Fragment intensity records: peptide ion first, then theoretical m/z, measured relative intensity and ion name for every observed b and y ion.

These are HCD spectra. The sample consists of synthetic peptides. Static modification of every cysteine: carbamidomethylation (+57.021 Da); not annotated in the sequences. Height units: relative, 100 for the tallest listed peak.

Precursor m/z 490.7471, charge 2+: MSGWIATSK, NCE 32
- 147.113; 5 = y1
- 219.080; 27 = b2
- 234.145; 13 = y2
- 276.101; 5 = b3
- 335.193; 29 = y3
- 353.200; 2 = y6++
- 406.230; 42 = y4
- 425.227; 1 = y8++
- 462.181; 4 = b4
- 519.314; 43 = y5
- 575.265; 1 = b5
- 646.302; 1 = b6
- 705.393; 14 = y6
- 762.414; 69 = y7
- 849.446; 100 = y8

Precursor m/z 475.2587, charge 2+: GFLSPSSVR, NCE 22
- 175.119; 1 = y1
- 205.097; 40 = b2
- 273.156; 29 = y5++
- 274.187; 1 = y2
- 316.672; 7 = y6++
- 318.181; 33 = b3
- 361.219; 1 = y3
- 373.214; 13 = y7++
- 405.213; 30 = b4
- 446.748; 1 = y8++
- 448.251; 3 = y4
- 502.266; 1 = b5
- 545.304; 100 = y5
- 589.298; 1 = b6
- 632.336; 91 = y6
- 676.330; 1 = b7
- 745.420; 47 = y7

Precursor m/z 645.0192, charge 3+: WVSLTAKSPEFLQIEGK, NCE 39
- 147.113; 57 = y1
- 204.134; 100 = y2
- 286.155; 37 = b2
- 333.177; 54 = y3
- 373.187; 7 = b3
- 446.261; 61 = y4
- 530.787; 12 = y9++
- 574.303; 40 = y10++
- 574.320; 40 = y5
- 587.319; 8 = b5
- 638.351; 7 = y11++
- 658.356; 4 = b6
- 687.404; 34 = y6
- 834.472; 31 = y7
- 873.483; 7 = b8
- 963.515; 15 = y8
- 1060.567; 68 = y9
- 1147.599; 33 = y10
- 1275.694; 9 = y11
- 1346.731; 9 = y12
- 1447.779; 6 = y13

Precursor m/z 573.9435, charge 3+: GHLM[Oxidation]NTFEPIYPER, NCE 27
- 175.119; 5 = y1
- 195.088; 2 = b2
- 201.111; 2 = y3++
- 282.642; 3 = y4++
- 285.129; 1 = b5++
- 304.162; 1 = y2
- 308.172; 2 = b3
- 335.652; 22 = b6++
- 339.184; 1 = y5++
- 387.711; 82 = y6++
- 401.214; 29 = y3
- 409.187; 3 = b7++
- 452.232; 1 = y7++
- 455.207; 5 = b4
- 473.708; 4 = b8++
- 522.234; 4 = b9++
- 525.766; 3 = y8++
- 564.278; 53 = y4
- 569.250; 6 = b5
- 578.776; 1 = b10++
- 660.308; 1 = b11++
- 670.298; 27 = b6
- 677.362; 14 = y5
- 708.834; 1 = b12++
- 773.356; 1 = b13++
- 774.414; 100 = y6
- 817.366; 17 = b7
- 903.457; 15 = y7
- 946.409; 30 = b8
- 1050.526; 2 = y8
- 1156.546; 3 = b10

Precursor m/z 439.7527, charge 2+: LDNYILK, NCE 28
- 147.113; 33 = y1
- 229.118; 31 = b2
- 260.197; 20 = y2
- 343.161; 6 = b3
- 373.281; 12 = y3
- 506.225; 13 = b4
- 536.344; 10 = y4
- 619.309; 7 = b5
- 650.387; 54 = y5
- 765.414; 100 = y6

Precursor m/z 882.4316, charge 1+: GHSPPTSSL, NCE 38
- 195.088; 28 = b2
- 219.134; 7 = y2
- 282.120; 14 = b3
- 306.166; 4 = y3
- 407.214; 2 = y4
- 504.266; 36 = y5
- 601.319; 100 = y6

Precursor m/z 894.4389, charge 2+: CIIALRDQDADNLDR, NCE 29
- 175.119; 81 = y1
- 274.122; 17 = b2
- 517.273; 100 = y4
- 703.337; 96 = y6
- 727.428; 13 = b6
- 842.455; 19 = b7
- 946.422; 21 = y8
- 1085.541; 100 = b9
- 1271.605; 75 = b11
- 1613.759; 18 = b14